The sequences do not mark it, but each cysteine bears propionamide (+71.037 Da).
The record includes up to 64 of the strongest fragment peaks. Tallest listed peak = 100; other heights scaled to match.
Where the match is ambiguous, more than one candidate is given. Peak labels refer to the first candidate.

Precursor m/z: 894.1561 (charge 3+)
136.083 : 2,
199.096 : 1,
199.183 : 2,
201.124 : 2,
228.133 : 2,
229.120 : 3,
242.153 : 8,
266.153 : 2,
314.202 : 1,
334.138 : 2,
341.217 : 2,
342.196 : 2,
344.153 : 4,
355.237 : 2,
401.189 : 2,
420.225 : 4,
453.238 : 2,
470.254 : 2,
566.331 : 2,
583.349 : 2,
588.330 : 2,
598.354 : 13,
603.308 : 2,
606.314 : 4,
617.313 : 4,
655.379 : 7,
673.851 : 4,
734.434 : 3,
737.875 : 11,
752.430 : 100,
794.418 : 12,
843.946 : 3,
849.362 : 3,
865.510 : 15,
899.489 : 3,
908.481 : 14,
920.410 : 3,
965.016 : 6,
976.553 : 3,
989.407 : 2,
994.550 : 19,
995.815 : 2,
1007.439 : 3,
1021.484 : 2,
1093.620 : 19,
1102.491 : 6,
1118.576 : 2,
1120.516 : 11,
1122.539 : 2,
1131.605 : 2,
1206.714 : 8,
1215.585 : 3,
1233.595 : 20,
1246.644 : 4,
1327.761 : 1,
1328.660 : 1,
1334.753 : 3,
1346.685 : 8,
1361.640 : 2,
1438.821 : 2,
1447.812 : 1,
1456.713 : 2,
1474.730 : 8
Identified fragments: 752.430 [y8], 1233.595 [b11], 1093.620 [y11], 994.550 [y10], 865.510 [y9], 908.481 [b16++], 598.354 [y6], 794.418 [b14++], 737.875 [b13++], 1120.516 [b10], 1346.685 [b12], 1206.714 [y12], 1474.730 [b13], 242.153 [y5-H2O++], 655.379 [y7], 965.016 [b17++], 1102.491 [b10-H2O], 420.225 [internal-PGPPA], 673.851 [b12++], 617.313 [b11++], 1334.753 [y13], 843.946 [b15++], 976.553 [y10-H2O], 1215.585 [b11-H2O], 229.120 [b2], 734.434 [y8-H2O], 849.362 [b7], 920.410 [b8], 1007.439 [b9], 1456.713 [b13-H2O], 341.217 [internal-QIV], 989.407 [b9-H2O], 201.124 [a2], 355.237 [internal-ILQ], 1328.660 [b12-H2O]
Interpretation: VEDFDDKASLILQIVELPGPPASVK - 99%
Modifications: none; Calculated mass: 2679.4371 Da; Error: +3.5 ppm; Share of listed intensity explained: 86%; Bond coverage: 14 of 24; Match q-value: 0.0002; Measured neutral mass: 2679.446 Da; Stretches of unproven order: V1-E2, D3-K7, P20-K25

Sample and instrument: organism=Dicentrarchus labrax. The sample: run type: pooled QC. The digestion used trypsin. MS used: TripleTOF 5600.